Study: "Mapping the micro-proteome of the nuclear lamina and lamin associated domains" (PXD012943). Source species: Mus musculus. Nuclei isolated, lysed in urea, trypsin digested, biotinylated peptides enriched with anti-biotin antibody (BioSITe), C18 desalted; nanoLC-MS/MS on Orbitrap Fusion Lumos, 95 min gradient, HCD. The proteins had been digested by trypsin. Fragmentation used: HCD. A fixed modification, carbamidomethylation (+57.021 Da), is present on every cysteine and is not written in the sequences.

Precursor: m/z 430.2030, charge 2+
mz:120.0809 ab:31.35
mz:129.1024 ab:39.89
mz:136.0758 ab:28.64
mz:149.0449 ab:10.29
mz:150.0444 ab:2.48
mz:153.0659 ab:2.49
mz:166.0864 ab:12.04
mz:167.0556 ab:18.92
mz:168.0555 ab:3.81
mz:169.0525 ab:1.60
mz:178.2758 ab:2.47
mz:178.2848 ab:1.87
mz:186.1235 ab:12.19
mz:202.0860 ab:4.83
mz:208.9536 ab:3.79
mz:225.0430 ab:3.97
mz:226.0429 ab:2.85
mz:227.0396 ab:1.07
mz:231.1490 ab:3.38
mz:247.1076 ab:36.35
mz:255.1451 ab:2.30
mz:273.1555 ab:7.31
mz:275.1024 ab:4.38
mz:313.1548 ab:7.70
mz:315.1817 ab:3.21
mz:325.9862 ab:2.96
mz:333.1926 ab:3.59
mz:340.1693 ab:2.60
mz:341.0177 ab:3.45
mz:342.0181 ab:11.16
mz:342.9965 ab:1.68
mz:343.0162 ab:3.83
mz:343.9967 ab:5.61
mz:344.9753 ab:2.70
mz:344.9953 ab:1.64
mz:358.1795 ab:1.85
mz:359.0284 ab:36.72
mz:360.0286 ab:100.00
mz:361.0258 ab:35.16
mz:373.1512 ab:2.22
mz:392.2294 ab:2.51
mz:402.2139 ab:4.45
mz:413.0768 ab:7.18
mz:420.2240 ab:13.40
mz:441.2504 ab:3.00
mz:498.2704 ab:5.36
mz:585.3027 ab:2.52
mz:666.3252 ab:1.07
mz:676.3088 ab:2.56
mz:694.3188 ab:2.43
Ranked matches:
* [Gln->pyro-Glu]-QYSGKFF	0.99
Elemental formula: C43H54N8O11
Explained intensity: 32%
Source protein: Heterogeneous nuclear ribonucleoprotein K (Hnrnpk, P61979)
Residues: 457-463
Organism: Mus musculus
Residues the ladder does not order: Q1-Y2
Marked peaks: 120.08 = immonium F; 136.08 = immonium Y; 166.09 = y1; 247.11 = a2; 255.15 = int(SGK-H2O); 273.16 = int(SGK); 275.10 = b2; 313.15 = y2; 333.19 = int(GKF); 420.22 = int(SGKF); 441.25 = y3; 498.27 = y4; 585.30 = y5; 666.33 = a6; 676.31 = b6-H2O; 694.32 = b6